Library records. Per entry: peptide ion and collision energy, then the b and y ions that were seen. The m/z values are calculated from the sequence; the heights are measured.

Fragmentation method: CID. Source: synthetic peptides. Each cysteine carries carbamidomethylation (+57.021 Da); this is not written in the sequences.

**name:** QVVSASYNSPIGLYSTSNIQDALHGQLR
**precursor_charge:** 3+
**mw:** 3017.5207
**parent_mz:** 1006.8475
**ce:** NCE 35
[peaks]
327.203=6 "b3"
397.735=4 "y7(2+)"
414.235=3 "b4"
416.262=1 "y3"
473.283=8 "y4"
485.272=2 "b5"
519.278=1 "y9(2+)"
572.304=3 "b6"
575.820=1 "y10(2+)"
610.342=10 "y5"
676.357=1 "y12(2+)"
723.426=3 "y6"
726.881=5 "y13(2+)"
735.367=5 "b7"
770.397=17 "y14(2+)"
794.463=6 "y7"
849.410=2 "b8"
851.929=23 "y15(2+)"
908.471=5 "y16(2+)"
909.490=4 "y8"
936.442=9 "b9"
936.982=19 "y17(2+)"
993.524=4 "y18(2+)"
1033.495=2 "b10"
1037.549=8 "y9"
1042.050=57 "y19(2+)"
1085.566=52 "y20(2+)"
1142.588=71 "y21(2+)"
1146.579=4 "b11"
1150.633=2 "y10"
1203.600=2 "b12"
1224.119=45 "y22(2+)"
1264.676=15 "y11"
1267.635=100 "y23(2+)"
1273.630=14 "b24(2+)"
1302.141=2 "b25(2+)"
1303.154=28 "y24(2+)"
1316.684=6 "b13"
1346.670=65 "y25(2+)"
1351.708=3 "y12"
1396.204=49 "y26(2+)"
1452.755=1 "y13"
1539.787=3 "y14"

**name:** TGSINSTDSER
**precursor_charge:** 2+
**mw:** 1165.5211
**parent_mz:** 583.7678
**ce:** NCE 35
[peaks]
175.119=2 "y1"
246.108=10 "b3"
304.162=2 "y2"
359.193=6 "b4"
391.194=14 "y3"
404.675=4 "y7(2+)"
461.217=7 "y8(2+)"
473.235=9 "b5"
504.733=12 "y9(2+)"
506.221=20 "y4"
533.244=7 "y10(2+)"
560.267=5 "b6"
607.268=32 "y5"
661.315=2 "b7"
694.300=50 "y6"
776.342=6 "b8"
808.343=100 "y7"
921.427=17 "y8"
992.417=2 "b10"
1008.459=9 "y9"

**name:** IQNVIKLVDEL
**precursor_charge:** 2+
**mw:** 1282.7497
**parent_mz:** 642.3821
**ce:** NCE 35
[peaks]
242.150=25 "b2"
261.145=6 "y2"
356.193=14 "b3"
376.171=19 "y3"
455.261=46 "b4"
475.240=7 "y4"
512.313=23 "b9(2+)"
521.811=2 "y9(2+)"
568.345=77 "b5"
576.835=65 "b10(2+)"
585.840=31 "y10(2+)"
588.324=16 "y5"
696.440=7 "b6"
716.419=41 "y6"
809.524=18 "b7"
829.503=85 "y7"
908.593=100 "b8"
928.571=17 "y8"
1023.620=35 "b9"
1042.614=91 "y9"
1152.662=8 "b10"
1170.673=2 "y10"

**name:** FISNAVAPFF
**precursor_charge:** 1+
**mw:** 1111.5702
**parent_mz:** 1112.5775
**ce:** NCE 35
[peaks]
410.207=17 "y3"
481.245=38 "y4"
533.272=11 "b5"
580.313=4 "y5"
632.340=19 "b6"
651.350=2 "y6"
703.377=100 "b7"
765.393=5 "y7"
800.430=5 "b8"
852.425=5 "y8"
947.499=64 "b9"
965.509=1 "y9"

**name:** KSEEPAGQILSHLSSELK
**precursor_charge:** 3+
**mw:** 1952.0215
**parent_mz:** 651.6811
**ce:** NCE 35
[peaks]
260.197=14 "y2"
345.177=1 "b3"
407.227=7 "y7(2+)"
414.198=2 "b8(2+)"
450.743=5 "y8(2+)"
470.740=3 "b9(2+)"
474.219=6 "b4"
476.271=4 "y4"
507.285=6 "y9(2+)"
527.282=2 "b10(2+)"
563.304=18 "y5"
571.272=4 "b5"
627.856=4 "y11(2+)"
639.328=4 "b12(2+)"
642.309=8 "b6"
656.367=1 "y12(2+)"
676.388=14 "y6"
691.886=3 "y13(2+)"
695.870=11 "b13(2+)"
699.331=3 "b7"
739.386=7 "b14(2+)"
740.412=62 "y14(2+)"
782.902=4 "b15(2+)"
804.933=7 "y15(2+)"
813.446=15 "y7"
827.389=17 "b8"
847.423=62 "b16(2+)"
869.455=17 "y16(2+)"
900.479=28 "y8"
903.965=31 "b17(2+)"
912.971=100 "y17(2+)"
940.473=13 "b9"
1013.563=15 "y9"
1053.557=5 "b10"
1126.647=4 "y10"
1140.589=3 "b11"

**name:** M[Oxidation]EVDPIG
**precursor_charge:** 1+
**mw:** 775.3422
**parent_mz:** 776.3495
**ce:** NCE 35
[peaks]
277.085=8 "b2"
286.176=13 "y3"
376.154=15 "b3"
401.203=18 "y4"
491.181=81 "b4"
500.271=5 "y5"
588.233=4 "b5"
701.317=100 "b6"

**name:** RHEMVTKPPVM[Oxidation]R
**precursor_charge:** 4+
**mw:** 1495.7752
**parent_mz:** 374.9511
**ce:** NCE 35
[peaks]
147.587=5 "b2(2+)"
175.119=1 "y1"
185.422=2 "b4(3+)"
212.109=18 "b3(2+)"
259.641=1 "y4(2+)"
277.629=18 "b4(2+)"
294.167=25 "b2"
294.825=4 "b7(3+)"
308.168=31 "y5(2+)"
315.185=8 "y8(3+)"
322.154=2 "y2"
327.163=14 "b5(2+)"
359.527=100 "b9(3+)"
421.223=2 "y3"
423.210=57 "b3"
441.734=4 "b7(2+)"
447.565=2 "y11(3+)"
472.273=31 "y8(2+)"
518.276=9 "y4"
537.794=17 "y9(2+)"
538.787=4 "b9(2+)"
554.250=10 "b4"
602.315=3 "y10(2+)"
615.328=31 "y5"
653.319=3 "b5"
754.366=3 "b6"

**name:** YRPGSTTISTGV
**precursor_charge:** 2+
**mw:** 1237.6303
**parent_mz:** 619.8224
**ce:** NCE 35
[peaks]
276.155=11 "y3"
320.172=46 "b2"
363.187=25 "y4"
438.732=14 "b8(2+)"
474.246=14 "b4"
476.271=10 "y5"
482.248=8 "b9(2+)"
532.772=51 "b10(2+)"
538.291=10 "y11(2+)"
561.278=81 "b5"
577.319=10 "y6"
662.326=10 "b6"
678.367=4 "y7"
763.373=14 "b7"
765.399=2 "y8"
876.457=100 "b8"
919.473=93 "y10"
963.489=46 "b9"
1064.537=17 "b10"
1121.559=4 "b11"

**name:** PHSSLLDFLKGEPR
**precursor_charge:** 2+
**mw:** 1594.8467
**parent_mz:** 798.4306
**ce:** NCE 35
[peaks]
235.119=24 "b2"
272.172=51 "y2"
322.151=5 "b3"
401.214=4 "y3"
409.183=3 "b4"
423.745=1 "y7(2+)"
458.236=30 "y4"
505.769=2 "b9(2+)"
522.267=12 "b5"
537.801=2 "y9(2+)"
569.816=2 "b10(2+)"
586.331=25 "y5"
594.343=2 "y10(2+)"
598.327=2 "b11(2+)"
635.351=16 "b6"
637.859=2 "y11(2+)"
662.848=5 "b12(2+)"
681.375=40 "y12(2+)"
699.415=15 "y6"
711.375=2 "b13(2+)"
750.378=100 "b7"
846.483=77 "y7"
897.446=11 "b8"
961.510=51 "y8"
1010.531=27 "b9"
1074.594=49 "y9"
1138.625=20 "b10"
1187.678=14 "y10"
1195.647=6 "b11"
1274.710=24 "y11"
1324.690=65 "b12"
1361.742=72 "y12"
1421.742=3 "b13"

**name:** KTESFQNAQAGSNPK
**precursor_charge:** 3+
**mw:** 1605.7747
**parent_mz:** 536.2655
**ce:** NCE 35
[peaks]
179.608=1 "y3(2+)"
223.616=1 "b4(2+)"
244.166=6 "y2"
251.635=1 "y5(2+)"
287.153=4 "y6(2+)"
297.150=2 "b5(2+)"
351.182=14 "y7(2+)"
358.208=11 "y3"
359.193=9 "b3"
361.179=15 "b6(2+)"
386.701=9 "y8(2+)"
418.201=6 "b7(2+)"
443.723=9 "y9(2+)"
445.241=22 "y4"
446.225=8 "b4"
453.719=49 "b8(2+)"
502.262=72 "y5"
507.752=15 "y10(2+)"
517.749=100 "b9(2+)"
553.267=48 "b10(2+)"
573.299=85 "y6"
581.778=10 "b11(2+)"
593.293=15 "b5"
625.294=11 "b12(2+)"
682.315=11 "b13(2+)"
689.323=6 "y13(2+)"
701.358=53 "y7"
721.352=10 "b6"
730.842=11 "b14(2+)"
739.847=25 "y14(2+)"
772.395=6 "y8"
835.394=11 "b7"
886.438=4 "y9"
906.432=15 "b8"
1034.490=1 "b9"

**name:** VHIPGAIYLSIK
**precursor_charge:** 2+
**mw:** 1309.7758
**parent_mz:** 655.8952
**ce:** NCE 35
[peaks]
237.135=24 "b2"
350.219=51 "b3"
537.832=2 "y10(2+)"
606.361=4 "y11(2+)"
864.519=1 "y8"
961.572=100 "y9"
964.561=1 "b9"
1074.656=22 "y10"

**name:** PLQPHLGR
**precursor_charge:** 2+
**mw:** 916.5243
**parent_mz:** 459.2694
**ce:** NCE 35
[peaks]
175.119=2 "y1"
211.144=13 "b2"
232.140=3 "y2"
241.645=5 "y4(2+)"
339.203=44 "b3"
345.224=45 "y3"
354.201=8 "y6(2+)"
372.214=1 "b7(2+)"
410.743=6 "y7(2+)"
436.255=3 "b4"
482.283=3 "y4"
573.314=1 "b5"
579.336=100 "y5"
686.398=3 "b6"
707.395=25 "y6"
743.420=2 "b7"
820.479=2 "y7"

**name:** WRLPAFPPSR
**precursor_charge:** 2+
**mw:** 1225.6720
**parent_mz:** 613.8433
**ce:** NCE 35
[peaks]
175.119=2 "y1"
262.151=1 "y2"
302.166=1 "y5(2+)"
337.685=2 "y6(2+)"
343.188=28 "b2"
359.204=4 "y3"
386.219=3 "b6(2+)"
434.745=8 "b7(2+)"
442.753=3 "y8(2+)"
456.272=34 "b3"
483.271=12 "b8(2+)"
520.804=9 "y9(2+)"
526.787=3 "b9(2+)"
553.325=3 "b4"
603.325=8 "y5"
624.362=7 "b5"
674.362=7 "y6"
771.430=100 "b6"
868.483=4 "b7"
884.499=49 "y8"
965.536=5 "b8"
1052.568=14 "b9"